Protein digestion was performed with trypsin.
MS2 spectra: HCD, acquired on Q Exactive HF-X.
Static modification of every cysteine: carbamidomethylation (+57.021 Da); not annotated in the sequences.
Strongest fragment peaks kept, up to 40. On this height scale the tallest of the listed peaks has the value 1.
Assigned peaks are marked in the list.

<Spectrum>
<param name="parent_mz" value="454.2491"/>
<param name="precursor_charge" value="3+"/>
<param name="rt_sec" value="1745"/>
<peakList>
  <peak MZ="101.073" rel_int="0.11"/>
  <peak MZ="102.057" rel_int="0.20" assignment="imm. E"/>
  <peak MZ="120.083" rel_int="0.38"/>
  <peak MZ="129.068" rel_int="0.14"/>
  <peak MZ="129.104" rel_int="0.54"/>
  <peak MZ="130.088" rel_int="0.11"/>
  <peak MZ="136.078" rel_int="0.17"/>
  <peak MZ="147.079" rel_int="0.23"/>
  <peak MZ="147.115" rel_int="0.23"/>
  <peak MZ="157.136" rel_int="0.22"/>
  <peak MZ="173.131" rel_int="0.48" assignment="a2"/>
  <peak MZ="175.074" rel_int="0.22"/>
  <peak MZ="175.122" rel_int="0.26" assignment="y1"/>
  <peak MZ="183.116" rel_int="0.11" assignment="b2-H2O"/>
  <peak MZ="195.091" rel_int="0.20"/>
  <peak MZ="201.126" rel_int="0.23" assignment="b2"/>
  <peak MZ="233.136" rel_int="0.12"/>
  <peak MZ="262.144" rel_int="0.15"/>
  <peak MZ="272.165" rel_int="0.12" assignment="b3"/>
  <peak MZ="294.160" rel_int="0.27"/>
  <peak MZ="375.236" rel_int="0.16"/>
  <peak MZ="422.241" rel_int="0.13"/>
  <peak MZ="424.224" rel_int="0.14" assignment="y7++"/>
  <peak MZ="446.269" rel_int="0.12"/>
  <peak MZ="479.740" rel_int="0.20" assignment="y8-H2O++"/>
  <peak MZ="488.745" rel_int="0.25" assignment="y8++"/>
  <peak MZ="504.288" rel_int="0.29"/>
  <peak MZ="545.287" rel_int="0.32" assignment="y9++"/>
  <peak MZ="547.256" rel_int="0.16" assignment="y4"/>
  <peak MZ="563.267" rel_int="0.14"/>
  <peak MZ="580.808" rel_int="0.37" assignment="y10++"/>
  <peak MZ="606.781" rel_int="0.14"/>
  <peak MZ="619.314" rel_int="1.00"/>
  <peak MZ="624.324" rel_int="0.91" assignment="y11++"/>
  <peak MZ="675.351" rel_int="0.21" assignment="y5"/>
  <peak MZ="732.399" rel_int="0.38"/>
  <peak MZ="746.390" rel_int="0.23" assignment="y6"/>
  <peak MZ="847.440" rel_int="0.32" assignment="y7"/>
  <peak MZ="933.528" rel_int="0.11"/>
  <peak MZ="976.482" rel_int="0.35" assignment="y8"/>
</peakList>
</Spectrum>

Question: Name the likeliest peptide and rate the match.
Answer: ISAIETAKENER - very strong, 99%

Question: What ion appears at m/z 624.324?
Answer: m/z 624.324 corresponds to y11++, i.e. the last 11 residues (SAIETAKENER), charge 2+.

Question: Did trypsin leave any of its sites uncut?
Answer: 1 found, after K8.

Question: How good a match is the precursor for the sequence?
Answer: Calculation gives m/z 454.2404, hence an error of +19.1 ppm.